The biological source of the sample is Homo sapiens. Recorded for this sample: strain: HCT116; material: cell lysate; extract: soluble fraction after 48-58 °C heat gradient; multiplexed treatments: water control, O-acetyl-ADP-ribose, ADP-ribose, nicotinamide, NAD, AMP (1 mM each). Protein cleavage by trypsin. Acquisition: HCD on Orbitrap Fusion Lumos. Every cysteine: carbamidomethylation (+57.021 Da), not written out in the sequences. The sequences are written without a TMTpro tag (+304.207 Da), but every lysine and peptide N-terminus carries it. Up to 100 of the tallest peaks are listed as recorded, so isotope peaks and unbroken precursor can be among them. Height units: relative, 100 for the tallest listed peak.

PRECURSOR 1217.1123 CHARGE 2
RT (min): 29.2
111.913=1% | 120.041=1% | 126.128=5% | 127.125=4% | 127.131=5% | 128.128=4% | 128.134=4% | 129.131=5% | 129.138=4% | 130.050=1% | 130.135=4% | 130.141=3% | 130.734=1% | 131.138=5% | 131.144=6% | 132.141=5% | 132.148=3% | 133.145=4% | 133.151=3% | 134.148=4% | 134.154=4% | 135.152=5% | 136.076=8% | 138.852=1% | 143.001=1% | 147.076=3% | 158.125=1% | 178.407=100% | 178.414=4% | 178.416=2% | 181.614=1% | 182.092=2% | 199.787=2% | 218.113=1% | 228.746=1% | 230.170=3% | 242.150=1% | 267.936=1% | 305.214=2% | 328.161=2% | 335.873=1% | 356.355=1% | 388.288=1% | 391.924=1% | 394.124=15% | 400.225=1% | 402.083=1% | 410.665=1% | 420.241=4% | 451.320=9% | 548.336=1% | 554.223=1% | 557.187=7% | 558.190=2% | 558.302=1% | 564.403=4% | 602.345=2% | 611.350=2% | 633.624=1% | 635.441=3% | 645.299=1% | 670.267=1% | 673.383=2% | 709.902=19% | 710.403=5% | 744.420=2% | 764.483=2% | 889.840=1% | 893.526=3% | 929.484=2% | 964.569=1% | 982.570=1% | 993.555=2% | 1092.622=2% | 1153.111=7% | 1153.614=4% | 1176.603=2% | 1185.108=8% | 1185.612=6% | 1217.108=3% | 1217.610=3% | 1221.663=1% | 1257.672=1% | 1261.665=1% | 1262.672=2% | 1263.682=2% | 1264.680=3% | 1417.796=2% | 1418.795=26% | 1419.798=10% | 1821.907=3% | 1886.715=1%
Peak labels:
ion	m/z
y1	451.320
y2	564.403
y3	635.441
y4	764.483
y5	893.526
y6	964.569
y7	1092.622
y8	1221.663
b1	420.241
b3-CH4SO	602.345
b4-CH4SO	673.383
b5-CH4SO	744.420
p-CH4SO^2+	1185.108
p^2+	1217.108
intact tag	305.214
tag reporter	126.128
tag reporter	127.125
tag reporter	127.131
tag reporter	128.128
tag reporter	128.134
tag reporter	129.131
tag reporter	129.138
tag reporter	130.135
tag reporter	130.141
tag reporter	131.138
tag reporter	131.144
tag reporter	132.141
tag reporter	132.148
tag reporter	133.145
tag reporter	133.151
tag reporter	134.148
tag reporter	134.154
tag reporter	135.152
p-CH4SO^2+ isotope	1185.612
p^2+ isotope	1217.610
Peptide candidates: {"DM(+15.99)VAAM(+15.99)EQEQAEEALK": 0.90}
Mods: oxidation on M2 and oxidation on M6; Chemical formula: C89[13C]14H171N21[15N]4O37S2; Precursor error: +1.7 ppm; Matched intensity: 33%; Cleavages seen: 9 of 15; Organism: Homo sapiens; Measured neutral mass: 2432.210 Da